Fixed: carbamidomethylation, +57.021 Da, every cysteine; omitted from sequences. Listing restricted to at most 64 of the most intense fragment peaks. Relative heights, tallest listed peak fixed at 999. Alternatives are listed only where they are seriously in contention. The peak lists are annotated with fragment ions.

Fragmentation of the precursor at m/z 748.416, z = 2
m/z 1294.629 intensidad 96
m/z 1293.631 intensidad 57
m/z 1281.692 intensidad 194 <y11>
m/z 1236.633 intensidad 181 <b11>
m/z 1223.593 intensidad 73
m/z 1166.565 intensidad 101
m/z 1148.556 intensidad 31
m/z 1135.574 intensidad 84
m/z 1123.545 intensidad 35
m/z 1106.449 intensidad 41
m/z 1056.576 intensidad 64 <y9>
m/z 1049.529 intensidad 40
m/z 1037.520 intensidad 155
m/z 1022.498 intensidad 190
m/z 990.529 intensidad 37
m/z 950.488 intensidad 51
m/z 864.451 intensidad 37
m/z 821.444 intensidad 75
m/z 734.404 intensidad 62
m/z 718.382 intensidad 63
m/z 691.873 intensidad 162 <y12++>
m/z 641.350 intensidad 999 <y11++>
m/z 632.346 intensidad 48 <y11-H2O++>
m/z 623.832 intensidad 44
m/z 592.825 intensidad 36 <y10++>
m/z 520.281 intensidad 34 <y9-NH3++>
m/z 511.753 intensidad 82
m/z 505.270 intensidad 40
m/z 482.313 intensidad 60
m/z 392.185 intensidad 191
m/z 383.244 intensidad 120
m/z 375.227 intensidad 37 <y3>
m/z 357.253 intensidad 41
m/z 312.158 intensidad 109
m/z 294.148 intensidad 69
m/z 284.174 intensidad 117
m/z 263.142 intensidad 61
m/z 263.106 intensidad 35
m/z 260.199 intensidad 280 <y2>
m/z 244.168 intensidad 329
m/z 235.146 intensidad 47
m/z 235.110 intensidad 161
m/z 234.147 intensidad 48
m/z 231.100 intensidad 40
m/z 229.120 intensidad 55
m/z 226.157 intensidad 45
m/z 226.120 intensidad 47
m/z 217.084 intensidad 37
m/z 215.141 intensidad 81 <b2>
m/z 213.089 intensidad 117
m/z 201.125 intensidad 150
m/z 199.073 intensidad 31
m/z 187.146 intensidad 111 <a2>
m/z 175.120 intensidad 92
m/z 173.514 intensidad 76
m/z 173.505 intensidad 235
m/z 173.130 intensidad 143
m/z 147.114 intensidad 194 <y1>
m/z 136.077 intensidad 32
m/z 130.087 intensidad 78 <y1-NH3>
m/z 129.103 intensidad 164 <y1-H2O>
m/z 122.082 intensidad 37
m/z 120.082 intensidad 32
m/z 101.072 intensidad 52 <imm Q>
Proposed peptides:
  ITPQAERPVEDLK: 99%
PTMs: none
Molecular formula: C65H110N18O22
Intensity explained: 41%
Cleavages seen: 7 of 12
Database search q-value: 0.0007
Observed mass: 1494.817 Da

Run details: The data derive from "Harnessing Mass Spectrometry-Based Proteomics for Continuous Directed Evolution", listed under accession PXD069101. Material from Saccharomyces cerevisiae was analysed. Recorded for this sample: method: nano C18 LC, Orbitrap Fusion DDA, label-free. Proteins were proteolysed with trypsin. How were the ions fragmented? By HCD.